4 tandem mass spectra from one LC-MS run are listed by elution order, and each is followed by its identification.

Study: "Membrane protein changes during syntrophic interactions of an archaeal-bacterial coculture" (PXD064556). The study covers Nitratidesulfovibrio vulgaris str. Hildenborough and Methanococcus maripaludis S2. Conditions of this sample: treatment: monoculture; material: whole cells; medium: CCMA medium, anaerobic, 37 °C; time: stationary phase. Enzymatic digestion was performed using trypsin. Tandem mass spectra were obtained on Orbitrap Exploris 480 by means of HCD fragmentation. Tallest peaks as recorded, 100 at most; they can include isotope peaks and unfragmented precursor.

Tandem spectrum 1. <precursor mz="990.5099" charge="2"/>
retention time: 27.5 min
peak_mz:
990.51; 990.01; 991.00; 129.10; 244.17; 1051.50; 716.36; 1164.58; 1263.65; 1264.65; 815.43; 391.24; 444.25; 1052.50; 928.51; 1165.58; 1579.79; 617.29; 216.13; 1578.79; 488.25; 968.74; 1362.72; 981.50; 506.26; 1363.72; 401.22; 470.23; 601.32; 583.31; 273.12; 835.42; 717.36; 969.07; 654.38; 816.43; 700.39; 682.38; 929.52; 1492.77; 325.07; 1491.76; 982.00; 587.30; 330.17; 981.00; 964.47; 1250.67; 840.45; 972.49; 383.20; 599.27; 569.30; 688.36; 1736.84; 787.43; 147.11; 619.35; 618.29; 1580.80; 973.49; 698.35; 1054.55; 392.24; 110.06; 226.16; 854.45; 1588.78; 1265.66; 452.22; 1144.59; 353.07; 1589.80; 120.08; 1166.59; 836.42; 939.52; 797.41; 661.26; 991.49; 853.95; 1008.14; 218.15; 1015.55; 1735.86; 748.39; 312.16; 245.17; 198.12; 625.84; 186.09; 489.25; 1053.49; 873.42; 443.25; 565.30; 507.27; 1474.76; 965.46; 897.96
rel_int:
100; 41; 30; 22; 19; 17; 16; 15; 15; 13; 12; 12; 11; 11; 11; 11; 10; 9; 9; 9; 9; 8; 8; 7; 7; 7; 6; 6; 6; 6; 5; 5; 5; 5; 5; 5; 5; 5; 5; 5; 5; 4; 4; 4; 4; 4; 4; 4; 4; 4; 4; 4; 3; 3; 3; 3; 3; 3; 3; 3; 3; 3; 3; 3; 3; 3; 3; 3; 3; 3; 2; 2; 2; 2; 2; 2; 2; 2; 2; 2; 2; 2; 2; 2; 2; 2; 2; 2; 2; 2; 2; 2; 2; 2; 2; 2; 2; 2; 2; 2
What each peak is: 120.08 imm(F); 129.10 y1-H2O; 147.11 y1; 186.09 b3; 198.12 int(SK-H2O); 216.13 int(SK); 226.16 y2-H2O; 244.17 y2; 245.17 y2 isotope; 273.12 b4; 312.16 int(ISE-H2O); 330.17 int(ISE); 383.20 b5-H2O; 391.24 y3; 392.24 y3 isotope; 401.22 b5; 444.25 int(KSEV); 488.25 b6; 489.25 b6 isotope; 506.26 y4; 507.27 y4 isotope; 617.29 b7; 618.29 b7 isotope; 619.35 y5; 688.36 a8; 698.35 b8-H2O; 716.36 b8; 717.36 b8 isotope; 748.39 y6; 787.43 a9; 797.41 b9-H2O; 815.43 b9; 816.43 b9 isotope; 835.42 y7; 836.42 y7 isotope; 853.95 y15++; 854.45 y15++ isotope; 928.51 b10; 929.52 b10 isotope; 964.47 y8; 965.46 y8 isotope; 981.00 prec-H2O++; 981.50 prec-H2O++ isotope; 982.00 prec-H2O++ 2nd isotope; 1015.55 b11; 1051.50 y9; 1052.50 y9 isotope; 1053.49 y9 2nd isotope; 1144.59 b12; 1164.58 y10; 1165.58 y10 isotope; 1166.59 y10 2nd isotope; 1263.65 y11; 1264.65 y11 isotope; 1265.66 y11 2nd isotope; 1362.72 y12; 1363.72 y12 isotope; 1491.76 y13; 1492.77 y13 isotope; 1578.79 y14; 1579.79 y14 isotope; 1580.80 y14 2nd isotope; 1588.78 b16
Candidate peptides:
1. GGASKSEVVISESEIDFPK as its M+1 isotope, probability 99%

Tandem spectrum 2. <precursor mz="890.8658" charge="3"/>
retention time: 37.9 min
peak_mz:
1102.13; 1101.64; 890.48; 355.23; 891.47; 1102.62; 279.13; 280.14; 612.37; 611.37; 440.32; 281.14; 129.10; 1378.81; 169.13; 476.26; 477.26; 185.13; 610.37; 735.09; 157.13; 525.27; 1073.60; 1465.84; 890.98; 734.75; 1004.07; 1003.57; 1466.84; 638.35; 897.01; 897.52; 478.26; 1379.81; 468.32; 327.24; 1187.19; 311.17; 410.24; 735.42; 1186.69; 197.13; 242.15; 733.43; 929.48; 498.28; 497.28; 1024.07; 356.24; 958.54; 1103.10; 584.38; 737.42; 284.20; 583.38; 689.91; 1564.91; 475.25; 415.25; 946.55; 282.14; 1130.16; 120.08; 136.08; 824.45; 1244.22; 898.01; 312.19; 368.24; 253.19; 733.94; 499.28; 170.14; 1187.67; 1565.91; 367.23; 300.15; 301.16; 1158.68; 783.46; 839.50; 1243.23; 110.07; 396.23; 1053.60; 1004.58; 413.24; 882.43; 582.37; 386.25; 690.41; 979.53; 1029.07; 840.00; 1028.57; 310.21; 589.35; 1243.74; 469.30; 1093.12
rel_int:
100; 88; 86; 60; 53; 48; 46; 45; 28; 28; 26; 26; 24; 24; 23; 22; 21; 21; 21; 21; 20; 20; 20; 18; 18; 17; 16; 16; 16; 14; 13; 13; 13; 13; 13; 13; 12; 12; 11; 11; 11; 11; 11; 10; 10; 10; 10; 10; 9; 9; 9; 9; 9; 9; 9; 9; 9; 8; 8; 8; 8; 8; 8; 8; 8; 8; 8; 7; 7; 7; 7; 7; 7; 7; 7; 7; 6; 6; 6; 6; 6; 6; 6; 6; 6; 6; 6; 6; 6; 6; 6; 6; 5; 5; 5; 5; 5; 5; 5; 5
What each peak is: 110.07 imm(H); 129.10 y1-H2O; 157.13 a2; 185.13 b2; 284.20 int(ILG); 310.21 int(LPV); 311.17 int(PVN); 327.24 a4; 355.23 b4; 356.24 b4 isotope; 367.23 int(GLPV); 410.24 int(PVNV); 440.32 a5; 468.32 b5; 525.27 int(PVNVD); 589.35 y5; 638.35 int(PVNVDI); 689.91 y13++; 690.41 y13++ isotope; 733.43 y14++; 839.50 y16++; 840.00 y16++ isotope; 897.01 y17++; 897.52 y17++ isotope; 946.55 y18++; 1003.57 y19++; 1004.07 y19++ isotope; 1101.64 y21++; 1102.13 y21++ isotope; 1186.69 y23++; 1187.19 y23++ isotope; 1243.23 y24++; 1243.74 y24++ isotope; 1378.81 y13; 1379.81 y13 isotope; 1465.84 y14; 1466.84 y14 isotope; 1564.91 y15; 1565.91 y15 isotope
Candidate peptides:
1. AILGLPVNVDIVSPGASHVIKSEILK as its M+1 isotope, probability 99%

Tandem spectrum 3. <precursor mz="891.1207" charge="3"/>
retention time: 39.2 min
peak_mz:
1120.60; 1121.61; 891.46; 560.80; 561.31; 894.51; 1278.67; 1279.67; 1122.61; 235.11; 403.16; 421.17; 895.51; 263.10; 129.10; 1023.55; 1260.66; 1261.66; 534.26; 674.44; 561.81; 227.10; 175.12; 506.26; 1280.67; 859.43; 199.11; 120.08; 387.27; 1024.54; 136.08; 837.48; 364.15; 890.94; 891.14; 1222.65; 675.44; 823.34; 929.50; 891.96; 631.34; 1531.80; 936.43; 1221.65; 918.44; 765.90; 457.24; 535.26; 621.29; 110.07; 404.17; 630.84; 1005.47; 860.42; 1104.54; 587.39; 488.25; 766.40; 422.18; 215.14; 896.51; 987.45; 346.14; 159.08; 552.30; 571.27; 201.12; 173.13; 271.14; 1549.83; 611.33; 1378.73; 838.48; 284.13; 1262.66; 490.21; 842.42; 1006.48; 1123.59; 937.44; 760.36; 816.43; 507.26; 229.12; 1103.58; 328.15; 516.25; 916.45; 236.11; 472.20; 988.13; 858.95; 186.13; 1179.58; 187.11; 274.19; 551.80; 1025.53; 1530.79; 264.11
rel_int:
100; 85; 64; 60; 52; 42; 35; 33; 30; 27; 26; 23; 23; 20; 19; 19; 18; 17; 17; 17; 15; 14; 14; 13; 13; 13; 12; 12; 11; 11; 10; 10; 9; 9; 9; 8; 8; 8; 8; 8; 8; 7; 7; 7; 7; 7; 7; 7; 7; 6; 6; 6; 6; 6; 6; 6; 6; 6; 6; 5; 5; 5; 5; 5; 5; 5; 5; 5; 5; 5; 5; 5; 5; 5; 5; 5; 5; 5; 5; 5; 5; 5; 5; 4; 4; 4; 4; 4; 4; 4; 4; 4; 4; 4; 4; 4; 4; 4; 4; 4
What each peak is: 120.08 imm(F); 136.08 imm(Y); 159.08 int(TG); 173.13 int(IS-CO); 175.12 y1; 187.11 int(SV); 199.11 int(TP); 201.12 int(IS); 227.10 int(PE); 229.12 int(DI); 235.11 a2; 236.11 a2 isotope; 263.10 b2; 264.11 b2 isotope; 271.14 int(VGN); 274.19 y2; 284.13 int(PEG); 328.15 int(TPE); 346.14 b3-H2O; 364.15 b3; 387.27 y3; 403.16 b4-H2O; 404.17 b4-H2O isotope; 421.17 b4; 422.18 b4 isotope; 506.26 a5; 516.25 b5-H2O; 534.26 b5; 535.26 b5 isotope; 551.80 y10-H2O++; 552.30 y10-NH3++; 560.80 y10++; 561.31 y10++ isotope; 561.81 y10++ 2nd isotope; 587.39 y5; 611.33 y11++; 621.29 b6; 630.84 y12-H2O++; 631.34 y12-H2O++ isotope; 765.90 y15-H2O++; 766.40 y15-H2O++ isotope; 837.48 y7; 838.48 y7 isotope; 858.95 y17-H2O++; 894.51 y8; 895.51 y8 isotope; 896.51 y8 2nd isotope; 936.43 b9; 1023.55 y9; 1024.54 y9 isotope; 1025.53 y20++; 1103.58 y10-NH3; 1120.60 y10; 1121.61 y10 isotope; 1122.61 y10 2nd isotope; 1221.65 y11; 1222.65 y11 isotope; 1260.66 y12-H2O; 1261.66 y12-H2O isotope; 1262.66 y12-H2O 2nd isotope; 1278.67 y12; 1279.67 y12 isotope; 1280.67 y12 2nd isotope; 1530.79 y15-H2O; 1531.80 y15-H2O isotope
Candidate peptides:
1. DFTGISSDISVGNVGTPEGYSTVLVR as its M+1 isotope, probability 99%

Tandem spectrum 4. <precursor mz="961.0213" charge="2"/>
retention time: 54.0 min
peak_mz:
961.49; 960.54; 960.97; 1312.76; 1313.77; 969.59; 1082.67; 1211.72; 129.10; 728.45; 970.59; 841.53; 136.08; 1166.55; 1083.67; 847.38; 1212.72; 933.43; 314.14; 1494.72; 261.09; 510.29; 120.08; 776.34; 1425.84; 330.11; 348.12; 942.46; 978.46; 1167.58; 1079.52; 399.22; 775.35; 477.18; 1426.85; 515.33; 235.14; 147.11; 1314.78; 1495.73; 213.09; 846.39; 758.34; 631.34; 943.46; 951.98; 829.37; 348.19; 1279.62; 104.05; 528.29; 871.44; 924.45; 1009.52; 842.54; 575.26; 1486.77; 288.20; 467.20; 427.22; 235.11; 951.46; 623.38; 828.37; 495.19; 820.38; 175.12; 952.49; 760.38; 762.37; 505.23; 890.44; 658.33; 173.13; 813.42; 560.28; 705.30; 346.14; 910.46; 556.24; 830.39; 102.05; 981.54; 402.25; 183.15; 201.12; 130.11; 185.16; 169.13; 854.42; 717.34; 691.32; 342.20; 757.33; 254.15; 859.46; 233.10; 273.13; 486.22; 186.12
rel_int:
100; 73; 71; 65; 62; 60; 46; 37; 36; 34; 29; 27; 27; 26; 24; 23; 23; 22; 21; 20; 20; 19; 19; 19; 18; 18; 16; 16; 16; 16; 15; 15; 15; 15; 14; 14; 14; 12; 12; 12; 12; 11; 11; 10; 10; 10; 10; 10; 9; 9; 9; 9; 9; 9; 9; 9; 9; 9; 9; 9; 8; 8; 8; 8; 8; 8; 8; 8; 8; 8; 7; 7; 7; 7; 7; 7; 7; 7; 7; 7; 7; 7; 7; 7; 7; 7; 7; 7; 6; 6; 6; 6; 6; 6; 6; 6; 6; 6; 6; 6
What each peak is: 102.05 imm(E); 104.05 imm(M); 120.08 imm(F); 175.12 y1; 233.10 a2; 261.09 b2; 288.20 y2; 330.11 b3-H2O; 348.12 b3; 348.19 int(SFL); 402.25 y3; 467.20 a4; 477.18 b4-H2O; 495.19 b4; 515.33 y4; 691.32 b6-H2O; 728.45 y6; 841.53 y7; 933.43 b8-H2O; 951.46 b8; 969.59 y8; 970.59 y8 isotope; 1079.52 b9; 1082.67 y9; 1083.67 y9 isotope; 1211.72 y10; 1212.72 y10 isotope; 1312.76 y11; 1313.77 y11 isotope; 1425.84 y12; 1426.85 y12 isotope
Candidate peptides:
1. MESFLTEIQINVLNLR as its M+1 isotope, probability 99%